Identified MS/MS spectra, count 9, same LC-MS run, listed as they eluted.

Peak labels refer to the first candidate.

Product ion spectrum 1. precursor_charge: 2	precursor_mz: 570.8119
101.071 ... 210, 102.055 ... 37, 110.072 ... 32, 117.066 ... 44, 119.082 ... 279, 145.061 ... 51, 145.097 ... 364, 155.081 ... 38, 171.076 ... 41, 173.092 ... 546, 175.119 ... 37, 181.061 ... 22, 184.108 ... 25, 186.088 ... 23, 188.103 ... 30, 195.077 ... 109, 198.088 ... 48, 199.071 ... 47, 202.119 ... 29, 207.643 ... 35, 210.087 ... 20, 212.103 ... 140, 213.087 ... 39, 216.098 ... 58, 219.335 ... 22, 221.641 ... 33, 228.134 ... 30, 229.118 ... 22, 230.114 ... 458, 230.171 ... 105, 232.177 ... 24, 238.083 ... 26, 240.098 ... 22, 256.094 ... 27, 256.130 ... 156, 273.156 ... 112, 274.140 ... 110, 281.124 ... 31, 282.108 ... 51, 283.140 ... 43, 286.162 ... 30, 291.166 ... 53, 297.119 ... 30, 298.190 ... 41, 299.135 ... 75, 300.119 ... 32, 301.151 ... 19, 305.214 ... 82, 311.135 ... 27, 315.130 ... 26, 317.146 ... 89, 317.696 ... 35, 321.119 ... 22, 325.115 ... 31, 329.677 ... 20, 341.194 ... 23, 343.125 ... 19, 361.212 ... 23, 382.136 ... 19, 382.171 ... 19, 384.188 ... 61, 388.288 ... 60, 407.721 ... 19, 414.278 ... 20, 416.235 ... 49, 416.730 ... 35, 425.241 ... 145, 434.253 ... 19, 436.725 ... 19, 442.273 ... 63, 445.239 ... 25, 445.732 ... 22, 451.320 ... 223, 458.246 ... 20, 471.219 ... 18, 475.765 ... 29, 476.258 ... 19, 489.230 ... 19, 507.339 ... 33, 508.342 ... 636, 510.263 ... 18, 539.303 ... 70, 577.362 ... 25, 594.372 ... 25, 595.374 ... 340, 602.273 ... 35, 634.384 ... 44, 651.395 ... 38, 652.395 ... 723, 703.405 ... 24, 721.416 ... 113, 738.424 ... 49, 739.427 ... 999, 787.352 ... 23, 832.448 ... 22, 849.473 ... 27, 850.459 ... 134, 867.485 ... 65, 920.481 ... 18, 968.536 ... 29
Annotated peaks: 451.320 -> y1 +K(tmtpro), 508.342 -> y2 +G, 595.374 -> y3 +S, 652.395 -> y4 +G, 739.427 -> y5 +S, 867.485 -> y6 +Q, 968.536 -> y7 +T, 173.092 -> b2 +TA, 274.140 -> b3 +T, 489.230 -> b5 +QS, 577.362 -> y3-H2O, 634.384 -> y4-H2O, 317.696 -> y4-H2O 2+, 721.416 -> y5-H2O, 361.212 -> y5-H2O 2+, 849.473 -> y6-H2O, 850.459 -> y6-NH3, 425.241 -> y6-H2O 2+, 475.765 -> y7-H2O 2+, 476.258 -> y7-NH3 2+, 155.081 -> b2-H2O, 256.130 -> b3-H2O, 384.188 -> b4-H2O, 471.219 -> b5-H2O, 145.097 -> a2, 117.066 -> SG-CO internal, 145.061 -> SG internal, 188.103 -> QS-CO internal, 198.088 -> QS-H2O internal, 202.119 -> TQ-CO internal, 212.103 -> TQ-H2O internal, 216.098 -> QS internal, 230.114 -> TQ internal, 283.140 -> ATQ-H2O internal, 299.135 -> TQS-H2O internal, 301.151 -> ATQ internal, 317.146 -> TQS internal, 101.071 -> Imm-Q, 305.214 -> intact tag
Assignment: TATQSGSGK(tmtpro)
Confidence: 99%
Molecular formula: C40[13C]7H82N12[15N]2O18
Mass error: -1.3 ppm
Explained intensity: 73%

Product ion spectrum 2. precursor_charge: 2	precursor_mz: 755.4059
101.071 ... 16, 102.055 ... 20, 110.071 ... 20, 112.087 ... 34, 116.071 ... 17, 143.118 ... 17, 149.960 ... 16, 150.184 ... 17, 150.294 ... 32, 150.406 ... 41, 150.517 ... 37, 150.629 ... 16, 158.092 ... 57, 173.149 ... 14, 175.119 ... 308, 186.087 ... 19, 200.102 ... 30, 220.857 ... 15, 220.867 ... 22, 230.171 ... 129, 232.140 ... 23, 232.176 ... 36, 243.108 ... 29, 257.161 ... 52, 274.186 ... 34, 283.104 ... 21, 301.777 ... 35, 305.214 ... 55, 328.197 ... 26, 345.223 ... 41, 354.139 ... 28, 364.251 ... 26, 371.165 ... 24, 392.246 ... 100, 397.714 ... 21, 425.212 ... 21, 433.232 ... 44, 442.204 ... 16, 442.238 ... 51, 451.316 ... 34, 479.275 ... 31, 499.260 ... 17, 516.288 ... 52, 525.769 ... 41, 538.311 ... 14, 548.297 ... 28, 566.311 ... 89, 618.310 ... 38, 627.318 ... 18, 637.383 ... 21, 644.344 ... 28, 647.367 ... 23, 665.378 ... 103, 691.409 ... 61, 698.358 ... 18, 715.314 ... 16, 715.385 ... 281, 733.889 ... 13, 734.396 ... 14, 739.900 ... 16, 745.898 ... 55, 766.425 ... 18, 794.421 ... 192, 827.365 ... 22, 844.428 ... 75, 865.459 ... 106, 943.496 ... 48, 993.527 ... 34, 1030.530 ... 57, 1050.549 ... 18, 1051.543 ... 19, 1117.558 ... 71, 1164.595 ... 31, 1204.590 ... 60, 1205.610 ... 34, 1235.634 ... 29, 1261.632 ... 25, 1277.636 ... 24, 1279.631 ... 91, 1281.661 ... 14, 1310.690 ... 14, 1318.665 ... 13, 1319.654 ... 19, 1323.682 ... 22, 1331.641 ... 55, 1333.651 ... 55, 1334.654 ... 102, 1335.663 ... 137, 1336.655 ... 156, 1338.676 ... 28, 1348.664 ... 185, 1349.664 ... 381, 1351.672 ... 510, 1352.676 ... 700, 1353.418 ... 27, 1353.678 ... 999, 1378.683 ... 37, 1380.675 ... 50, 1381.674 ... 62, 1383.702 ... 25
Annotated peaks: 175.119 -> y1 +R, 274.186 -> y2 +V, 345.223 -> y3 +A, 516.288 -> y5 +GN, 644.344 -> y6 +Q, 715.385 -> y7 +A, 844.428 -> y8 +E, 943.496 -> y9 +V, 1030.530 -> y10 +S, 1117.558 -> y11 +S, 392.246 -> b1 +(tmtpro)-S, 479.275 -> b2 +S, 566.311 -> b3 +S, 665.378 -> b4 +V, 794.421 -> b5 +E, 865.459 -> b6 +A, 993.527 -> b7 +Q, 1050.549 -> b8 +G, 1164.595 -> b9 +N, 1235.634 -> b10 +A, 158.092 -> y1-NH3, 257.161 -> y2-NH3, 328.197 -> y3-NH3, 442.238 -> y4-NH3, 499.260 -> y5-NH3, 627.318 -> y6-NH3, 698.358 -> y7-NH3, 548.297 -> b3-H2O, 647.367 -> b4-H2O, 364.251 -> a1, 538.311 -> a3, 637.383 -> a4, 766.425 -> a5, 745.898 -> prec-H2O 2+, 243.108 -> GNA internal, 371.165 -> AQGN internal, 101.071 -> Imm-Q, 102.055 -> Imm-E, 112.087 -> Imm-R-NH3, 305.214 -> intact tag, 1051.543 -> b8 13C
Assignment: (tmtpro)-SSSVEAQGNAVR via the M+1 peak
Confidence: 99%
Molecular formula: C55[13C]7H106N18[15N]2O23
Explained intensity: 33%

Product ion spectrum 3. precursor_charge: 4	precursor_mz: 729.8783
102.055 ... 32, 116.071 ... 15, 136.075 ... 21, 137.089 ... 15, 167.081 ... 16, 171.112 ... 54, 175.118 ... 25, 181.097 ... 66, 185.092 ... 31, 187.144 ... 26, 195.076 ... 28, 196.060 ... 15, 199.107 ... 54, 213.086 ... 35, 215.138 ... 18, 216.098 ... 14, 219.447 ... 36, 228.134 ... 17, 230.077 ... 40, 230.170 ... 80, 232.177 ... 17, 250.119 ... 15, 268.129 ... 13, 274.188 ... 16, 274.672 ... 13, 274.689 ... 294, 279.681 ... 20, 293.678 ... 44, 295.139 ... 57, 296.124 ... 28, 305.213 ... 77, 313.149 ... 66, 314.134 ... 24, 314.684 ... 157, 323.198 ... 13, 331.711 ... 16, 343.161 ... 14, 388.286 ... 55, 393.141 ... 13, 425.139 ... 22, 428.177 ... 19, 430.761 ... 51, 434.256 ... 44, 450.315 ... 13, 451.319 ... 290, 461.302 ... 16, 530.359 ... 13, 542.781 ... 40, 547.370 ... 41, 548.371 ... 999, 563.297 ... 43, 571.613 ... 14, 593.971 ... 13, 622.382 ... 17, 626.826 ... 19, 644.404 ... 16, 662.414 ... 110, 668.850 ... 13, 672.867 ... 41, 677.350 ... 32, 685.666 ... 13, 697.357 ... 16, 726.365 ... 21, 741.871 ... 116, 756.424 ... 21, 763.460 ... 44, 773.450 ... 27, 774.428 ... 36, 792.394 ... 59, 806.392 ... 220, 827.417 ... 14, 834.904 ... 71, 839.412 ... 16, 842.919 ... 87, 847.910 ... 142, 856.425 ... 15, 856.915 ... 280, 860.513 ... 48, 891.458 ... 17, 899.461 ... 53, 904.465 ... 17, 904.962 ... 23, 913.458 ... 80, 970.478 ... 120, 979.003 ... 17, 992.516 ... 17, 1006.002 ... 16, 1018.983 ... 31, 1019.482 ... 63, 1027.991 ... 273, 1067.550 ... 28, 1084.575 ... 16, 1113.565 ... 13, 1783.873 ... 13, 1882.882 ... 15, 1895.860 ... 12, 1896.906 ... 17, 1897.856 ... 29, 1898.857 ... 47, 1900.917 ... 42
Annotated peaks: 451.319 -> y1 +K(tmtpro), 548.371 -> y2 +P, 274.689 -> y2 2+, 662.414 -> y3 +N, 331.711 -> y3 2+, 763.460 -> y4 +T, 860.513 -> y5 +P, 430.761 -> y5 2+, 434.256 -> b1 +(tmtpro)-E, 563.297 -> b2 +E, 726.365 -> b3 +Y, 542.781 -> b6 2+ +TTR, 626.826 -> b8 2+ +PA, 677.350 -> b9 2+ +T, 741.871 -> b10 2+ +E, 806.392 -> b11 2+ +E, 856.915 -> b12 2+ +T, 913.458 -> b13 2+ +I, 970.478 -> b14 2+ +N, 1027.991 -> b15 2+ +D, 530.359 -> y2-H2O, 644.404 -> y3-H2O, 323.198 -> y3-NH3 2+, 847.910 -> b12-H2O 2+, 1018.983 -> b15-H2O 2+, 1019.482 -> b15-NH3 2+, 171.112 -> PT-CO internal, 181.097 -> PT-H2O internal, 185.092 -> DP-CO internal, 187.144 -> TI-CO internal, 199.107 -> PT internal, 213.086 -> DP internal, 215.138 -> TI internal, 216.098 -> TN internal, 228.134 -> IN internal, 230.077 -> ND internal, 295.139 -> PTN-H2O internal, 296.124 -> DPT-H2O internal, 313.149 -> PTN internal, 314.134 -> DPT internal, 343.161 -> IND internal, 428.177 -> NDPT internal, 102.055 -> Imm-E, 136.075 -> Imm-Y, 305.213 -> intact tag
Assignment: (tmtpro)-EEYTTRPATEETINDPTNPK(tmtpro) via the M+2 peak
Confidence: 99%
Molecular formula: C113[13C]14H202N28[15N]4O45
Explained intensity: 73%

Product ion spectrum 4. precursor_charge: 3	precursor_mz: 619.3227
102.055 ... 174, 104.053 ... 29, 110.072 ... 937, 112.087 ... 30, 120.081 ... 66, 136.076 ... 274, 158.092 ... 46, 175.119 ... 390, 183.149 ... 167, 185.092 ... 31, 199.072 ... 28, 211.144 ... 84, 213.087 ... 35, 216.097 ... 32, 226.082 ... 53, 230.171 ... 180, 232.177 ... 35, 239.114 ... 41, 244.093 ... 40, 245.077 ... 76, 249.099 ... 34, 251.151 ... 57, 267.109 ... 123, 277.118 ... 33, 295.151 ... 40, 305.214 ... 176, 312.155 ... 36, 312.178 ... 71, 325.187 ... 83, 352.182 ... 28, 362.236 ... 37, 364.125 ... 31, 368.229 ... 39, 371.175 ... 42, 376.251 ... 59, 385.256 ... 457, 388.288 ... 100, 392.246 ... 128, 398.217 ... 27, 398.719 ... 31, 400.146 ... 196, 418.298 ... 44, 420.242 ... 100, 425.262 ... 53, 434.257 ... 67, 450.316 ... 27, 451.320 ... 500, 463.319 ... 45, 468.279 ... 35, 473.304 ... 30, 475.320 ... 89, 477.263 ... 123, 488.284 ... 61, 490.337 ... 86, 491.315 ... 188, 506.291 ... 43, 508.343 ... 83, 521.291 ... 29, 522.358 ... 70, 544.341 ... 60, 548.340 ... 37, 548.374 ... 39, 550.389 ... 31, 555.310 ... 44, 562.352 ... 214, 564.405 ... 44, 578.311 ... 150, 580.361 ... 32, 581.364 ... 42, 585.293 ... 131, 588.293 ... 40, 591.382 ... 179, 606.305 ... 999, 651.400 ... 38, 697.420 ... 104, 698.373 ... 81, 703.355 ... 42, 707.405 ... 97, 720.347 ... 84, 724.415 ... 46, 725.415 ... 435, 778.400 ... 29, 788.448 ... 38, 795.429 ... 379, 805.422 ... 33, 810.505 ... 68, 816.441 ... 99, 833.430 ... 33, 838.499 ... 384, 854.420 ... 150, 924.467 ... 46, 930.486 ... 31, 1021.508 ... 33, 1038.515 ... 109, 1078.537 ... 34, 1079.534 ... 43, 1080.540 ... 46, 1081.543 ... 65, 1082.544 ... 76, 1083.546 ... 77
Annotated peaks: 175.119 -> y1 +R, 312.178 -> y2 +H, 425.262 -> y3 +L, 585.293 -> y4 +C(cam), 698.373 -> y5 +L, 795.429 -> y6 +P, 398.217 -> y6 2+, 924.467 -> y7 +E, 1038.515 -> y8 +N, 420.242 -> b1 +(tmtpro)-D, 477.263 -> b2 +G, 606.305 -> b3 +E, 703.355 -> b4 +P, 816.441 -> b5 +L, 930.486 -> b6 +N, 158.092 -> y1-NH3, 295.151 -> y2-NH3, 778.400 -> y6-NH3, 588.293 -> b3-H2O, 392.246 -> a1, 578.311 -> a3, 788.448 -> a5, 325.187 -> PLN internal, 371.175 -> PLC(cam) internal, 102.055 -> Imm-E, 110.072 -> Imm-H, 112.087 -> Imm-R-NH3, 305.214 -> intact tag, 398.719 -> y6 2+ 13C
Assignment: (tmtpro)-DGEPLNEPLC(cam)LHR via the M+2 peak
Confidence: 99%
Molecular formula: C73[13C]7H129N21[15N]2O25S
Explained intensity: 42%

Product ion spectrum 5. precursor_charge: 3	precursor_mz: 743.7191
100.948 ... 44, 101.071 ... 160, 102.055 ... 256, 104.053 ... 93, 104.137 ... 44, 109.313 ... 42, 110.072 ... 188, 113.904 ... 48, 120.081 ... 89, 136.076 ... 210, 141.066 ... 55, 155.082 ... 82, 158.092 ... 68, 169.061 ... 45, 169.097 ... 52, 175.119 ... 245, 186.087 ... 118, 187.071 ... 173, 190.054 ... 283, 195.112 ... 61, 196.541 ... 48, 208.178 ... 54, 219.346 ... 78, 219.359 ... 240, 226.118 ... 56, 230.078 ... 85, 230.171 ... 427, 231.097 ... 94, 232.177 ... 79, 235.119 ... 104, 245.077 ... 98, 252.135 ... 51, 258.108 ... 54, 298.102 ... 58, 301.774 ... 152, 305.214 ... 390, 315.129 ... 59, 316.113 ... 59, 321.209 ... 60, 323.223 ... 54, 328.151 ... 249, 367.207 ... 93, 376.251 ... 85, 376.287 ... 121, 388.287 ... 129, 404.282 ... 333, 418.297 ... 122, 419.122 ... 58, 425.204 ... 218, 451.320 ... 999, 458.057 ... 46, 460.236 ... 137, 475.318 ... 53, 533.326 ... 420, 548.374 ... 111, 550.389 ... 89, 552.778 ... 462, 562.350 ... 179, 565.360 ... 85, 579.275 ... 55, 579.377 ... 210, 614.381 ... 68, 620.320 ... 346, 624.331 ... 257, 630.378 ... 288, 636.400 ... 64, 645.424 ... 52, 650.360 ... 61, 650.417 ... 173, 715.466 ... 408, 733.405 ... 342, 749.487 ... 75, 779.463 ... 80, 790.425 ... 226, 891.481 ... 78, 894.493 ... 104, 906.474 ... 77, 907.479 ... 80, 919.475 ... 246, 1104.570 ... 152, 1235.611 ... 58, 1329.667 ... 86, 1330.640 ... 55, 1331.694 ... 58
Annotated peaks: 451.320 -> y1 +K(tmtpro), 579.377 -> y2 +Q, 650.417 -> y3 +A, 779.463 -> y4 +E, 894.493 -> y5 +D, 376.251 -> b1 +(tmtpro)-A, 620.320 -> b3 +ED, 733.405 -> b4 +L, 790.425 -> b5 +G, 919.475 -> b6 +E, 1104.570 -> b8 +QG, 1235.611 -> b9 +M, 562.350 -> y2-NH3, 298.102 -> DEA-H2O internal, 315.129 -> GEQ internal, 316.113 -> DEA internal, 101.071 -> Imm-Q, 102.055 -> Imm-E, 104.053 -> Imm-M, 305.214 -> intact tag
Assignment: (tmtpro)-AEDLGEQGMVDEAQK(tmtpro) via the M+1 peak
Confidence: 99%
Molecular formula: C81[13C]14H156N20[15N]4O34S
Explained intensity: 35%

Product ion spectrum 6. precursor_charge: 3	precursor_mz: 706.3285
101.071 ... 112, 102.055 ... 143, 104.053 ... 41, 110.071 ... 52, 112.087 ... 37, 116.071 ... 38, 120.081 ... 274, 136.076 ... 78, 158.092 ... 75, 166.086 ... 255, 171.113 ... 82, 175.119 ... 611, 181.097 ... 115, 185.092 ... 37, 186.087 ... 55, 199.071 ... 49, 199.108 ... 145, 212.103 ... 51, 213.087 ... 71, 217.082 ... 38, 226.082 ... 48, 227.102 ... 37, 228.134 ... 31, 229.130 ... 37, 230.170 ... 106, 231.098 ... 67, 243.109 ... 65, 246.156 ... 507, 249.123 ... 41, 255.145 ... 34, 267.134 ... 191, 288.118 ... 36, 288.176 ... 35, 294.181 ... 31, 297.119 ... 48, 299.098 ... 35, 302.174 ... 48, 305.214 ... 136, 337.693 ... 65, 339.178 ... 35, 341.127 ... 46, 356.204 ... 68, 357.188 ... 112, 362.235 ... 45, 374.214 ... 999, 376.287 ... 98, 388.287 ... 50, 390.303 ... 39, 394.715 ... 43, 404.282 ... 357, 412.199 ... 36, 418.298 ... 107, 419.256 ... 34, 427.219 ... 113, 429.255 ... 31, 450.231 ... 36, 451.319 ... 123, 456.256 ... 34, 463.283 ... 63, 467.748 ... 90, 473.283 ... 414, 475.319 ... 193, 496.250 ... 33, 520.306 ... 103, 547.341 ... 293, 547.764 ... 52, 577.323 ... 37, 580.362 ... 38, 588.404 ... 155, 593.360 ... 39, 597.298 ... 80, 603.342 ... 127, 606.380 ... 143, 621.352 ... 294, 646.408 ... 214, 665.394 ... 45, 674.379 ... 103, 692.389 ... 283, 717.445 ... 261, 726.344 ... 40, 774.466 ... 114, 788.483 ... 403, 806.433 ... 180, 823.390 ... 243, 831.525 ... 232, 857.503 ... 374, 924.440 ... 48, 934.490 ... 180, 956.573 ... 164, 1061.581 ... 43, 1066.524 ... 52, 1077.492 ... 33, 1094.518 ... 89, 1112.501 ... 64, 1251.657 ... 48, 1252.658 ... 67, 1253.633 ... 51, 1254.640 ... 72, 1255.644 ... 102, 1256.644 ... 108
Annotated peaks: 166.086 -> y1 +F, 267.134 -> y2 +T, 362.235 -> b1 +(tmtpro)-G, 463.283 -> b2 +T, 520.306 -> b3 +G, 621.352 -> b4 +T, 692.389 -> b5 +A, 806.433 -> b6 +N, 934.490 -> b7 +Q, 1094.518 -> b8 +C(cam), 249.123 -> y2-H2O, 603.342 -> b4-H2O, 674.379 -> b5-H2O, 1077.492 -> b8-NH3, 593.360 -> a4, 1066.524 -> a8, 101.071 -> Imm-Q, 102.055 -> Imm-E, 120.081 -> Imm-F, 305.214 -> intact tag
Assignment: (tmtpro)-GTGTANQC(cam)PTIDGGSETF
Confidence: 99%
Molecular formula: C81[13C]7H138N22[15N]2O34S
Mass error: -3.2 ppm
Explained intensity: 23%

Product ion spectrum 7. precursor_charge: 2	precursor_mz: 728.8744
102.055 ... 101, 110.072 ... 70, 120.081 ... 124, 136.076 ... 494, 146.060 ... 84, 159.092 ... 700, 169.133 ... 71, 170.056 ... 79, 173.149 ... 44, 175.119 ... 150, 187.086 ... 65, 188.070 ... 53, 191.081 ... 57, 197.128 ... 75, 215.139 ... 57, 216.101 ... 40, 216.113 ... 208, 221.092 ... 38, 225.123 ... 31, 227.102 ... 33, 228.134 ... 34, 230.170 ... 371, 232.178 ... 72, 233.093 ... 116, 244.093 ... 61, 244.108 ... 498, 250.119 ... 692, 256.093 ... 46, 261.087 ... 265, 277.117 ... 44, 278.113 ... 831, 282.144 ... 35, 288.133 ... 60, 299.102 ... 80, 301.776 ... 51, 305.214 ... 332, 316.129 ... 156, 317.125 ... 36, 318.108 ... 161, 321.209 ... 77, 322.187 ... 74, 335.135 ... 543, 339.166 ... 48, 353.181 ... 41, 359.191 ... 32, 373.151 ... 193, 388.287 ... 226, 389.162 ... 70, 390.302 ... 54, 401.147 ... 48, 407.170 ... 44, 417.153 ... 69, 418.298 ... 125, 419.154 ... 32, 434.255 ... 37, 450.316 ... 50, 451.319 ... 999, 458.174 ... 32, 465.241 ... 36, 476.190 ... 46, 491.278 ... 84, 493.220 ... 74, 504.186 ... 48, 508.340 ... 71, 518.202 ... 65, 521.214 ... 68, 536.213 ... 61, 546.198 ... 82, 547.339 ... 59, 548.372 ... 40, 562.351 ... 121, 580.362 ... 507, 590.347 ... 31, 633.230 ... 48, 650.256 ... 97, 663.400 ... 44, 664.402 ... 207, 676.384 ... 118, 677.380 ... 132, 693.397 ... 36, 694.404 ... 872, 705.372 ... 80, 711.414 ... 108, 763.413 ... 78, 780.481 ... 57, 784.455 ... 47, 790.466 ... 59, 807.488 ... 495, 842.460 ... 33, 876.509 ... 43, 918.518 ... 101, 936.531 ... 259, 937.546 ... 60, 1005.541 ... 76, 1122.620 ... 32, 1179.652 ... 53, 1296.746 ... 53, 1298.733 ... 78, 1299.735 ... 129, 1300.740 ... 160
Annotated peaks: 451.319 -> y1 +K(tmtpro), 580.362 -> y2 +E, 694.404 -> y3 +N, 807.488 -> y4 +I, 936.531 -> y5 +E, 1122.620 -> y6 +W, 278.113 -> b2 +NY, 335.135 -> b3 +G, 521.214 -> b4 +W, 650.256 -> b5 +E, 562.351 -> y2-H2O, 677.380 -> y3-NH3, 790.466 -> y4-NH3, 918.518 -> y5-H2O, 261.087 -> b2-NH3, 317.125 -> b3-H2O, 318.108 -> b3-NH3, 504.186 -> b4-NH3, 633.230 -> b5-NH3, 250.119 -> a2, 493.220 -> a4, 216.113 -> GW-CO internal, 221.092 -> YG internal, 228.134 -> IN internal, 244.093 -> NE internal, 244.108 -> GW internal, 288.133 -> WE-CO internal, 316.129 -> WE internal, 373.151 -> GWE internal, 407.170 -> YGW internal, 536.213 -> YGWE internal, 102.055 -> Imm-E, 136.076 -> Imm-Y, 159.092 -> Imm-W, 305.214 -> intact tag
Assignment: NYGWEINEK(tmtpro)
Confidence: 99%
Molecular formula: C60[13C]7H98N14[15N]2O20
Mass error: +1.6 ppm
Explained intensity: 66%

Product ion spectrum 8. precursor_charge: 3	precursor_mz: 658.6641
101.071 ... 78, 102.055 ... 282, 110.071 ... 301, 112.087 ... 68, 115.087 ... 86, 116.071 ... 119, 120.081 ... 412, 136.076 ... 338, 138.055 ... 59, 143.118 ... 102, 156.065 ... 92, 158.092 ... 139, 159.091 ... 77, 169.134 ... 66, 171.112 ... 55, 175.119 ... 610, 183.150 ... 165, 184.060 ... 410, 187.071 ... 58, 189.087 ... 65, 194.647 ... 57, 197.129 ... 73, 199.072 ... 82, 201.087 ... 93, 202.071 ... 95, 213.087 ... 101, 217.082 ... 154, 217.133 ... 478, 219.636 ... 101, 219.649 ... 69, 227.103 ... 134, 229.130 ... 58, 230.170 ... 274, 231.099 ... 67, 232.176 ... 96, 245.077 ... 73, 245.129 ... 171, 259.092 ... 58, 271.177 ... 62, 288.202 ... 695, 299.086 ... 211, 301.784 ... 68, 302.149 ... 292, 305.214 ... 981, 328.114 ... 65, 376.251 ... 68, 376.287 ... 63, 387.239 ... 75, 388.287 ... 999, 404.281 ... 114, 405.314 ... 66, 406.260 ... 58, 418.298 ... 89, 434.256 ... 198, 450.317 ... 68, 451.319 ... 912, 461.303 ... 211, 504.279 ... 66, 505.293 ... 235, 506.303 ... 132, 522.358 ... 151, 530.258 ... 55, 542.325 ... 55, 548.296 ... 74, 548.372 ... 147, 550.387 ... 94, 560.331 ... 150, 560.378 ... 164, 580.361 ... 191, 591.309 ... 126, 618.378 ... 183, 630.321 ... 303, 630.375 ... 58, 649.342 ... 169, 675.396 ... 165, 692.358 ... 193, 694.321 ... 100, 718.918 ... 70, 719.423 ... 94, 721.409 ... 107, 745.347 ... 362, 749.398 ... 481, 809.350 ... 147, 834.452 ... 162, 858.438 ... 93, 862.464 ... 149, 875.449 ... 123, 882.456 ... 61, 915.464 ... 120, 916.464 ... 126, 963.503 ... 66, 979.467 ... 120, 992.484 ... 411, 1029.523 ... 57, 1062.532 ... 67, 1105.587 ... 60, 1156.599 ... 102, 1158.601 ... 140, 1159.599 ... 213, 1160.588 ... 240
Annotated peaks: 175.119 -> y1 +R, 504.279 -> y4 +LTD, 591.309 -> y5 +S, 692.358 -> y6 +T, 862.464 -> y8 +GL, 434.256 -> b1 +(tmtpro)-E, 505.293 -> b2 +A, 618.378 -> b3 +L, 719.423 -> b4 +T, 834.452 -> b5 +D, 963.503 -> b6 +E, 158.092 -> y1-NH3, 406.260 -> a1, 102.055 -> Imm-E, 112.087 -> Imm-R-NH3, 305.214 -> intact tag
Assignment: (tmtpro)-EALTDEM(ox)GLTSLTDR via the M+2 peak
Confidence: 90%
Molecular formula: C75[13C]7H139N19[15N]2O32S
Explained intensity: 21%

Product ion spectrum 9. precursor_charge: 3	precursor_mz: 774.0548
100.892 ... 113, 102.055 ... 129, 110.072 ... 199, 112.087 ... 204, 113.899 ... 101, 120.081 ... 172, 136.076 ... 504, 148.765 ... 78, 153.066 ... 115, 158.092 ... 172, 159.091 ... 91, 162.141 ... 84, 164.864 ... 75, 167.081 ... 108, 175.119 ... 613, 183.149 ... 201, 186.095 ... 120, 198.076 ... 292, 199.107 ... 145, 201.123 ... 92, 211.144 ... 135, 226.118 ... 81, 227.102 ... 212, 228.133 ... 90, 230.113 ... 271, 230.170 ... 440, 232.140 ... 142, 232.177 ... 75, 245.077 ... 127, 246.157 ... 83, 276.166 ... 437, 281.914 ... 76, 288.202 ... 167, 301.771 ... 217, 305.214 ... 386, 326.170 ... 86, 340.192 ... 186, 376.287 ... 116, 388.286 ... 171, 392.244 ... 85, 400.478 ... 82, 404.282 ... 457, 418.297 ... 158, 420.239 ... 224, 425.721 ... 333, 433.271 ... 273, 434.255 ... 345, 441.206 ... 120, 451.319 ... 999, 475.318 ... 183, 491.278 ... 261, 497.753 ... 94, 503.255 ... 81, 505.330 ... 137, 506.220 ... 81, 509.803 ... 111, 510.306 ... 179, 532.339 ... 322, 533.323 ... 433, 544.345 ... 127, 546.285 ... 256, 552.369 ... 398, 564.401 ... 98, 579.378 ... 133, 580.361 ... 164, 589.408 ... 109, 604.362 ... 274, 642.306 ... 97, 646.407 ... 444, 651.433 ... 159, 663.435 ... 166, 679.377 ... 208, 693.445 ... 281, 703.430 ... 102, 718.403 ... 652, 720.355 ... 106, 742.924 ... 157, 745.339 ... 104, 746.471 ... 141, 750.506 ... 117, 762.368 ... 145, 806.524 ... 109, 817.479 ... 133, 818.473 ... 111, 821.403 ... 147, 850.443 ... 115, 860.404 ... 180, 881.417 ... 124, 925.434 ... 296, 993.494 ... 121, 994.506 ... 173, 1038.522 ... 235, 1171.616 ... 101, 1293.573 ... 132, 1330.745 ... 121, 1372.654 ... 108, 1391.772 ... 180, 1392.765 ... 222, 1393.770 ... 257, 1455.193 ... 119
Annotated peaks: 175.119 -> y1 +R, 288.202 -> y2 +L, 546.285 -> y4 +EE, 762.368 -> y6 +TD, 925.434 -> y7 +Y, 1038.522 -> y8 +L, 433.271 -> b1 +(tmtpro)-Q, 532.339 -> b2 +V, 679.377 -> b3 +M(ox), 850.443 -> b5 +NG, 158.092 -> y1-NH3, 745.339 -> y6-NH3, 102.055 -> Imm-E, 112.087 -> Imm-R-NH3, 136.076 -> Imm-Y, 305.214 -> intact tag
Assignment: (tmtpro)-QVM(ox)NGVC(cam)TALYTDEELR via the M+1 peak
Confidence: 90%
Molecular formula: C91[13C]7H160N24[15N]2O34S2
Explained intensity: 21%
Looks chimeric with: (tmtpro)-ADLNVPLDDNQTITDDTR (3+, m/z 774.06): 276.166 -> y2, 491.278 -> b2, 506.220 -> y4, 604.362 -> b3, 718.403 -> b4, 720.355 -> y6, 821.403 -> y7

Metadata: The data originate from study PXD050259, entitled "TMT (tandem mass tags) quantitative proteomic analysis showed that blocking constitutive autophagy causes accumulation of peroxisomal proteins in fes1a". organism=Arabidopsis thaliana. The protein sample was treated with trypsin for digestion. Instrument: Q Exactive HF, HCD.